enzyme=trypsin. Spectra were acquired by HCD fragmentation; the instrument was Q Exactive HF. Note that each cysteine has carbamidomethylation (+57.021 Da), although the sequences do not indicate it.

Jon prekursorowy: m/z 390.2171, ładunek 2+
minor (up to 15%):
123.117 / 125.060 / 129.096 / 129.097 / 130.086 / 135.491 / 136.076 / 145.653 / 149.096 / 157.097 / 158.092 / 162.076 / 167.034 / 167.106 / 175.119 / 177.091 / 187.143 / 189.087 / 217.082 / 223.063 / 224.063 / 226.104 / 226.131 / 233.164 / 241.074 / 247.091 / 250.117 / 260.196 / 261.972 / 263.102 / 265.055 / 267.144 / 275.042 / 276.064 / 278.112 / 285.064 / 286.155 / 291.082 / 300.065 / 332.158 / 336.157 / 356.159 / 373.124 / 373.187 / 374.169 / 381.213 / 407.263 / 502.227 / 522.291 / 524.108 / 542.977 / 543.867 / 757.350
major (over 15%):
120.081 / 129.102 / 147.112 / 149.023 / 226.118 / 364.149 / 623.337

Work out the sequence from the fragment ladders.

Precursor: m/z 390.2171; charge: 2+; neutral mass: 778.420 Da.

y ladder, read from the C-terminal end, beginning with water plus a proton (19.018):
y1 147.112: +128.094 = K
y2 260.196: +113.084 = L/I
y3 407.263: +147.067 = F
y4 522.291: +115.028 = D
y5 623.337: +101.046 = T
What remains between the final y ion and the whole peptide (MH+)? 156.09 = a gap that could be R, or G + V

Partial sequence: [156.09]TDFLK. L stands for leucine or isoleucine, which have the same mass.

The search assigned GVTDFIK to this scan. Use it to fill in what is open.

156.09 Da is GV, whose residues add up to 156.090.
Total: 778.423 Da calculated, 778.420 Da from the precursor.

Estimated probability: 0.98
Peak labels: y_1 at 147.112, y_2 at 260.196, y_3 at 407.263, y_4 at 522.291, y_5 at 623.337, b_2 at 157.097, y_1-NH3 at 130.086, b_5-H2O at 502.227, a_2 at 129.102, precursor-H2O^2 at 381.213, TD-CO internal at 189.087, TD internal at 217.082, DF internal at 263.102, TDF internal at 364.149, Imm-F at 120.081